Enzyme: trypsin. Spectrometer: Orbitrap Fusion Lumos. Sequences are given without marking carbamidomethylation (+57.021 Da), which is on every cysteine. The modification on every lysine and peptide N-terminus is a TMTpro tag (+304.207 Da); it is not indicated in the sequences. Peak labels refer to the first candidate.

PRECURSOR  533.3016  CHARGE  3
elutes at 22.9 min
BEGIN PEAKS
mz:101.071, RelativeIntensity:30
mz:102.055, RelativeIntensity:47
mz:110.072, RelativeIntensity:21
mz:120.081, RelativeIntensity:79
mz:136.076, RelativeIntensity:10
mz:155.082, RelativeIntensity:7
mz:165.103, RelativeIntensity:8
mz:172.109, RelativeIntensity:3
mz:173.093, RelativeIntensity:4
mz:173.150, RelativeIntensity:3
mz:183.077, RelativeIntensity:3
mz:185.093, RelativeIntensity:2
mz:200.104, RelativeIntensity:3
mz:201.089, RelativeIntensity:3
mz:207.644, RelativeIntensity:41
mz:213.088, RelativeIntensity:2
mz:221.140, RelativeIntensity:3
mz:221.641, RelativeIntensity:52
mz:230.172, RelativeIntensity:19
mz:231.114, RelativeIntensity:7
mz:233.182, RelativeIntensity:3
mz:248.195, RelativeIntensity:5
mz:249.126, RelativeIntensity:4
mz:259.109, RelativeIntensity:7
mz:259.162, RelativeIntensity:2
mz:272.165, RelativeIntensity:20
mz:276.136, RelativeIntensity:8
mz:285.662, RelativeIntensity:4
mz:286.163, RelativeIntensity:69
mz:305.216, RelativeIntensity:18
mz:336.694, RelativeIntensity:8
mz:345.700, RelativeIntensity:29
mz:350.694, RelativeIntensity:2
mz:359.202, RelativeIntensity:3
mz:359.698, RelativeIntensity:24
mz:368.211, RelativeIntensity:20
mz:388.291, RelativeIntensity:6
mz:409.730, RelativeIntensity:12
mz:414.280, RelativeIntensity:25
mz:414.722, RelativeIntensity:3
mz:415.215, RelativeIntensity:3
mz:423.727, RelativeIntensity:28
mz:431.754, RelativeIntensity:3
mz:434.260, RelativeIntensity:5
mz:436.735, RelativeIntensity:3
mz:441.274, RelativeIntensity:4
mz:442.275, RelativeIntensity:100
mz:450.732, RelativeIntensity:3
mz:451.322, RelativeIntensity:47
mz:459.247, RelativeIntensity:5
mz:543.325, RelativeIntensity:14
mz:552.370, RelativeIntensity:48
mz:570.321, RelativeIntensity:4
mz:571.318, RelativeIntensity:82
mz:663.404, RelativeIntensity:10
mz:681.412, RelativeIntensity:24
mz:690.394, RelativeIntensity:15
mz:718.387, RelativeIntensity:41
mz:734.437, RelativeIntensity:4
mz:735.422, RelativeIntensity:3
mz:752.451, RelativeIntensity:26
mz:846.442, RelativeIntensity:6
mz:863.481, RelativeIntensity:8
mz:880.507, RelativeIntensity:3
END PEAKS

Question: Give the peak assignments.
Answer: immonium Q (101.071); immonium E (102.055); immonium H (110.072); immonium F (120.081); int(QA-28) (172.109); int(AE-28) (173.093); int(AE-18) (183.077); int(QA) (200.104); int(AE) (201.089); b1(2+) (221.641); int(FQ) (276.136); b2(2+) (286.163); cleaved tag (305.216); b3-18(2+) (350.694); b3(2+) (359.698); a1 (414.280); b4-18(2+) (414.722); b4-17(2+) (415.215); b4(2+) (423.727); y5-18(2+) (431.754); b1 (442.275); b5-17(2+) (450.732); y1 (451.322); b5(2+) (459.247); a2 (543.325); y2 (552.370); b2 (571.318); y3-18 (663.404); y3 (681.412); a3 (690.394); b3 (718.387); y4-18 (734.437); y4-17 (735.422); y4 (752.451); b4 (846.442); y5-17 (863.481); y5 (880.507)

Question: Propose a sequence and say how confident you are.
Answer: {"HEFQAETK": "99%"}

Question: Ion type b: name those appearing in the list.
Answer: b1, b2, b3, b4 and b5.

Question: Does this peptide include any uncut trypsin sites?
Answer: Missed cleavages: none.